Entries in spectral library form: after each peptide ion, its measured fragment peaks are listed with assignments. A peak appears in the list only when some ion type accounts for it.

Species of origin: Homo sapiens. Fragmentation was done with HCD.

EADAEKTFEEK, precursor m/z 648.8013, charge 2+
{120.081, 130} [imm(F)];
{129.102, 1000} [y(1)-H2O+];
{130.086, 338} [y(1)-NH3+];
{147.113, 431} [y(1)+];
{159.077, 80} [int AD-CO];
{173.092, 530} [a(2)+];
{183.077, 173} [b(2)-H2O+];
{187.071, 141} [int AD];
{201.087, 310} [b(2)+];
{258.145, 413} [y(2)-H2O+];
{259.093, 75} [int EE];
{276.155, 303} [y(2)+];
{298.103, 342} [b(3)-H2O+];
{316.114, 196} [b(3)+];
{369.141, 230} [b(4)-H2O+];
{378.168, 84} [int TFE];
{387.188, 75} [y(3)-H2O+];
{405.199, 110} [y(3)+];
{491.243, 74} [y(8)++];
{498.183, 111} [b(5)-H2O+];
{552.266, 120} [y(4)+];
{635.303, 175} [y(5)-H2O+];
{639.795, 172} [precursor-H2O++];
{653.312, 264} [y(5)+];
{781.406, 192} [y(6)+];
{910.447, 211} [y(7)+];
{981.484, 155} [y(8)+];
{1096.513, 281} [y(9)+]
Confidence in the match: secure, 99%

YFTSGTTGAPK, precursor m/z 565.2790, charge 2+
{101.071, 79} [int GA-CO];
{120.081, 460} [imm(F)];
{129.066, 34} [int GA];
{129.102, 376} [y(1)-H2O+];
{130.087, 108} [y(1)-NH3+];
{136.076, 1000} [imm(Y)];
{141.102, 26} [int AP-CO];
{147.113, 218} [y(1)+];
{161.092, 26} [int TS-CO];
{169.097, 37} [int AP];
{171.076, 42} [int TS-H2O];
{189.087, 41} [int TS];
{221.130, 23} [int FT-CO];
{226.155, 63} [y(2)-H2O+];
{244.165, 322} [y(2)+];
{249.124, 36} [int FT];
{283.144, 574} [a(2)+];
{311.139, 122} [b(2)+];
{315.206, 28} [y(3)+];
{372.224, 55} [y(4)+];
{412.192, 25} [b(3)+];
{473.273, 46} [y(5)+];
{631.341, 80} [y(7)+];
{718.373, 127} [y(8)+];
{801.413, 38} [y(9)-H2O+];
{819.420, 258} [y(9)+];
{966.488, 35} [y(10)+]
Confidence in the match: secure, 99%

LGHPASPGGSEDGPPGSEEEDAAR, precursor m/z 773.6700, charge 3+
{110.072, 44} [imm(H)];
{175.119, 44} [y(1)+];
{308.170, 101} [b(3)+];
{317.192, 102} [y(3)+];
{495.731, 53} [b(11)++];
{530.729, 110} [y(10)++];
{545.278, 83} [b(6)-H2O+];
{561.265, 78} [y(5)+];
{563.290, 124} [b(6)+];
{579.257, 1000} [y(11)++];
{690.301, 182} [y(6)+];
{819.340, 85} [y(7)+];
{906.378, 112} [y(8)+];
{963.402, 290} [y(9)+];
{990.460, 71} [b(11)+];
{1060.451, 979} [y(10)+];
{1105.485, 193} [b(12)+];
{1157.494, 102} [y(11)+];
{1162.507, 484} [b(13)+]
Confidence in the match: probable, 90%

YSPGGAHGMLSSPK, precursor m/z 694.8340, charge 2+
{110.071, 14} [imm(H)];
{129.102, 27} [y(1)-H2O+];
{136.076, 82} [imm(Y)];
{147.113, 10} [y(1)+];
{155.081, 16} [int PG];
{212.103, 21} [int PGG];
{223.107, 93} [a(2)+];
{226.155, 30} [y(2)-H2O+];
{244.165, 209} [y(2)+];
{251.102, 29} [b(2)+];
{283.140, 55} [int PGGA];
{326.130, 16} [int HGM];
{331.196, 25} [y(3)+];
{418.230, 21} [y(4)+];
{420.201, 26} [y(8)-NH3++];
{492.752, 51} [y(10)++];
{521.262, 65} [y(11)++];
{531.317, 22} [y(5)+];
{560.778, 30} [y(12)-H2O++];
{569.787, 1000} [y(12)++];
{604.298, 16} [y(13)-H2O++];
{613.303, 147} [y(13)++];
{685.836, 17} [precursor-H2O++];
{686.330, 26} [precursor-NH3++];
{719.377, 126} [y(7)+];
{856.430, 132} [y(8)+];
{927.479, 23} [y(9)+];
{984.486, 22} [y(10)+];
{1041.512, 61} [y(11)+];
{1127.497, 22} [b(12)-H2O+];
{1138.554, 124} [y(12)+]
Confidence in the match: secure, 99%